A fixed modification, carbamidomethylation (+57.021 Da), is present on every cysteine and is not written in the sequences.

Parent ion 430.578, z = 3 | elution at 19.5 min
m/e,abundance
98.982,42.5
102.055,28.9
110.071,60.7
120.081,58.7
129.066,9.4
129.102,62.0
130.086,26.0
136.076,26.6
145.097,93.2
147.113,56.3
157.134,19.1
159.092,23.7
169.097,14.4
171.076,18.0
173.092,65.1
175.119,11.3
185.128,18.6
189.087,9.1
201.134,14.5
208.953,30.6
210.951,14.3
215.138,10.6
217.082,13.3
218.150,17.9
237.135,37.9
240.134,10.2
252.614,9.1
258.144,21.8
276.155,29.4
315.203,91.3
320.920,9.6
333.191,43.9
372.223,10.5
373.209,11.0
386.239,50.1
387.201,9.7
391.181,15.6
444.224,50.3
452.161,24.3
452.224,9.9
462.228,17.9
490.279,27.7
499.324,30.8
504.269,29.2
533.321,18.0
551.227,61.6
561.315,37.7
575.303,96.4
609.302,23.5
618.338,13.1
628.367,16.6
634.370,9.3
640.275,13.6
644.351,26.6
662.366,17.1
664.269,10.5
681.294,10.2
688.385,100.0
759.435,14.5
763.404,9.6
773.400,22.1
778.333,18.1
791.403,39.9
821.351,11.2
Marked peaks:
| m/z | ion |
|---|---|
| 102.055 | imm. E |
| 120.081 | b2-NH3^2 |
| 129.102 | y1-H2O |
| 130.086 | y1-NH3 |
| 136.076 | imm. Y |
| 147.113 | y1 |
| 218.150 | y2 |
| 240.134 | int(APA) |
| 315.203 | y3 |
| 386.239 | y4 |
| 387.201 | b7-H2O^2 |
| 490.279 | b4 |
| 499.324 | y5 |
| 533.321 | a5 |
| 561.315 | b5 |
| 628.367 | y6 |
| 634.370 | a6 |
| 644.351 | b6-H2O |
| 662.366 | b6 |
| 773.400 | b7-H2O |
| 791.403 | b7 |
Assignment: VRYAATEIAPAK - 0.99
Modifications: none; Monoisotopic mass: 1288.7139 Da; Residues whose order the peaks leave open: V1-A4

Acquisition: The sample comes from Sordaria macrospora. Sample details: strain: R19027 (wild type); genotype: wild type; genome: PRJNA391581; material: mycelium; time: 7 days; medium: BMM liquid medium; method: trypsin digestion, pH 8. Digested with trypsin.